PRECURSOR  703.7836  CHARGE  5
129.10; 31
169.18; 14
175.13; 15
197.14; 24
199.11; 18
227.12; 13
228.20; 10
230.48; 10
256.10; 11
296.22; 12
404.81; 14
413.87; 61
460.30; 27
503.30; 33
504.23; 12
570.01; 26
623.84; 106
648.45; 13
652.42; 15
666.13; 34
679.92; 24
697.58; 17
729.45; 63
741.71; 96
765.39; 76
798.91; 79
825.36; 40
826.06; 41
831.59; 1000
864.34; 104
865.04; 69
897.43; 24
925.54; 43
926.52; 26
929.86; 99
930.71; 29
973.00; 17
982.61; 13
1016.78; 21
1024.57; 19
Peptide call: SSVKTPEPVVPTAPELRPSTSTDRPVTPKPTSR
Chance of being right: 99%
PTMs: none | Precursor error: +0.7 ppm | Backbone bonds with an ion: 11 of 32 | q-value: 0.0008 | Observed mass: 3513.882 Da
Peaks accounted for: y4 460.30, y9 982.61, y10 2+ +R 570.01, y18 3+ 666.13, y20 3+ +PE 741.71, y22 3+ +TA 798.91, y23 3+ +P 831.59, y26 3+ +PVV 929.86, b5 503.30, b7 +PE 729.45, b8 2+ +P 413.87, b9 +V 925.54, b10 +V 1024.57, b18-NH3 3+ or b18-H2O 3+ 623.84, y24 3+ or y16 2+ 864.34, b5 M+1 504.23, b9 M+1 926.52

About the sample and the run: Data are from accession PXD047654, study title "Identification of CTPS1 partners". Source organism: Homo sapiens. Conditions of this sample: strain: HEK293T; material: cells; extract: GFP-Trap immunoprecipitate, on-bead tryptic digest. Protein digestion was performed with trypsin. The spectra come from Orbitrap Fusion, and fragmentation was by HCD. Fragment tolerance: 0.5 m/z.